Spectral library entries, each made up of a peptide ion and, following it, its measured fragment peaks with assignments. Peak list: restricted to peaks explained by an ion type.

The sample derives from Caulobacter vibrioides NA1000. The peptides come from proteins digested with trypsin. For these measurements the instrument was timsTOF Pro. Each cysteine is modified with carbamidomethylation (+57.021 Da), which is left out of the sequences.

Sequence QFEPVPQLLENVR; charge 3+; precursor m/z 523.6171
(387.161,0.29) [b3-H2O]
(388.223,0.19) [y3]
(405.179,0.19) [b3]
(476.273,0.17) [y8-NH3++]
(484.216,0.09) [b4-H2O]
(502.233,0.28) [b4]
(517.266,0.48) [y4]
(601.296,0.64) [b5]
(630.354,0.54) [y5]
(743.439,1.00) [y6]
(854.474,0.14) [y7-NH3]
(871.506,0.21) [y7]
ID confidence: 99%